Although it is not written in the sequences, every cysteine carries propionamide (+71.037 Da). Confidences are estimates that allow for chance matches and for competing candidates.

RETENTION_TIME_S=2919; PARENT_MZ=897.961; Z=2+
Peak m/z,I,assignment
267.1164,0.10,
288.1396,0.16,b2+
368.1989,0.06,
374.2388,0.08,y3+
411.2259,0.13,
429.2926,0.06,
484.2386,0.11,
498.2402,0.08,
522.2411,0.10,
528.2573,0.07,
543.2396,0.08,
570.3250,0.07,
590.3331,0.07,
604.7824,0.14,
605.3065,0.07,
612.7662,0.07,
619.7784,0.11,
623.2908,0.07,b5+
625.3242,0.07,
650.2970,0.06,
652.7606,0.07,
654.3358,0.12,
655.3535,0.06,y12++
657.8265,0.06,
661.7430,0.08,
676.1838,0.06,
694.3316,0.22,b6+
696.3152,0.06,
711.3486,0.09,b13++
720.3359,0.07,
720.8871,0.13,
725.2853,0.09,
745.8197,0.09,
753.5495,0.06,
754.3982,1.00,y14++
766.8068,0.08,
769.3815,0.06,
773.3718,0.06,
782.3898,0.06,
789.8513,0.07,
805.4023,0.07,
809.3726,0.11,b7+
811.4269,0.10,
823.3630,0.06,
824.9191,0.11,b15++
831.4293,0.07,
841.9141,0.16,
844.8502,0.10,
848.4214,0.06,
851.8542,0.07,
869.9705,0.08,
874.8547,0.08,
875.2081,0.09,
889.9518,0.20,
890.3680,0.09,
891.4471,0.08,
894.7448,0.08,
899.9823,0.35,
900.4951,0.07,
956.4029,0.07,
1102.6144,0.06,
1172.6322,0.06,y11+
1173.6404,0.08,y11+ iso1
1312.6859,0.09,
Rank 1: LCPTHADSLNNLANIK, 90%
Modifications: only the fixed ones
Elemental formula: C76H127N23O25S
Theoretical neutral mass: 1793.9094 Da
Bond coverage: 7 of 15
From protein: UDP-N-acetylglucosamine--peptide N-acetylglucosaminyltransferase 110 kDa subunit (OGT, O15294)
Residues: 322-337

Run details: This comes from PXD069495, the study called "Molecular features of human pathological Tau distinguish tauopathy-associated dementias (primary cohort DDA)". The specimen is from Homo sapiens. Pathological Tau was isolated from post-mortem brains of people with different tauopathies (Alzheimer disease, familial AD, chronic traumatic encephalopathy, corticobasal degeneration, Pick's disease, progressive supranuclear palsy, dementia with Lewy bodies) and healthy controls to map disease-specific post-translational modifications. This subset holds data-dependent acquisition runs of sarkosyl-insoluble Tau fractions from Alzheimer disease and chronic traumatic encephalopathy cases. The sample: material: cerebral cortex; clinical group: chronic traumatic encephalopathy; extract: sarkosyl-insoluble fraction. The digest was prepared with trypsin. Acquisition instrument: timsTOF Pro.